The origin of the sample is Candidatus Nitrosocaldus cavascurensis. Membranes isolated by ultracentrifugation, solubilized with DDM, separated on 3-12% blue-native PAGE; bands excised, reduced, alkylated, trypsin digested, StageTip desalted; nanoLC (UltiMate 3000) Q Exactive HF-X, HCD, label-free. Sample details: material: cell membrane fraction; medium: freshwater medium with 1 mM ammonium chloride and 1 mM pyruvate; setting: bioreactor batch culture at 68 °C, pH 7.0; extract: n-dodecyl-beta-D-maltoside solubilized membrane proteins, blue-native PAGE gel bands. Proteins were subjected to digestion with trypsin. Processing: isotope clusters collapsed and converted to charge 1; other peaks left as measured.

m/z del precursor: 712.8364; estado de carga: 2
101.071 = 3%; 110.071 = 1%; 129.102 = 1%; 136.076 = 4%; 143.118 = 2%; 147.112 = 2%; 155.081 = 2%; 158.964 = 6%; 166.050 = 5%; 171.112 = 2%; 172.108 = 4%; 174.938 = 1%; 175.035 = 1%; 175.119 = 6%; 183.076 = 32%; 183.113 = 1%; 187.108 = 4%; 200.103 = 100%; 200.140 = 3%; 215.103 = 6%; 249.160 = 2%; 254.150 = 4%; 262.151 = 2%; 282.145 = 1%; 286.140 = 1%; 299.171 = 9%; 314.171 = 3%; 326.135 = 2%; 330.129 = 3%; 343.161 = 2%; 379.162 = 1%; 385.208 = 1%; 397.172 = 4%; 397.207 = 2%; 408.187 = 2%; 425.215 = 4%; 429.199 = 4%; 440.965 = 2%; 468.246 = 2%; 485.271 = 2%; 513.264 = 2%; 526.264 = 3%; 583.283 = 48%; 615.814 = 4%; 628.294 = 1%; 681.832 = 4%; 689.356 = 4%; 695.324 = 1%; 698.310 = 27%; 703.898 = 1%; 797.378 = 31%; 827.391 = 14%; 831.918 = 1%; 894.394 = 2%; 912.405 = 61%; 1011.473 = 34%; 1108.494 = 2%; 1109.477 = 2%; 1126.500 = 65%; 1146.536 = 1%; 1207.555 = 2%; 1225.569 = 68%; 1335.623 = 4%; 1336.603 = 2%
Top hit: AQVDVDVDGTYSR (0.99)
Mods: none
Precursor mass error: +0.2 ppm
Backbone bonds with an ion: 11 of 12
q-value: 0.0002
Source protein: Putative Surface associated S-layer protein (NCAV_0188, A0A2K5AP17)
Residues: 62-74
Species: Candidatus Nitrosocaldus
Precursor neutral mass: 1423.658 Da
Ions assigned:
  101.071 immonium Q
  136.076 immonium Y
  172.108 a(2)
  175.119 y(1)
  183.076 b(2)-NH3
  187.108 int(VD-CO)
  200.103 b(2)
  215.103 int(VD)
  262.151 y(2)
  282.145 b(3)-NH3
  299.171 b(3)
  314.171 int(VDV)
  330.129 int(DVD)
  343.161 int(QVD)
  397.172 b(4)-NH3
  408.187 y(3)-NH3
  425.215 y(3)
  429.199 int(VDVD)
  485.271 a(5)
  513.264 b(5)
  526.264 y(4)
  583.283 y(5)
  628.294 b(6)
  698.310 y(6)
  797.378 y(7)
  894.394 y(8)-H2O
  912.405 y(8)
  1011.473 y(9)
  1108.494 y(10)-H2O
  1109.477 y(10)-NH3
  1126.500 y(10)
  1207.555 y(11)-H2O
  1225.569 y(11)
  1335.623 y(12)-H2O
  1336.603 y(12)-NH3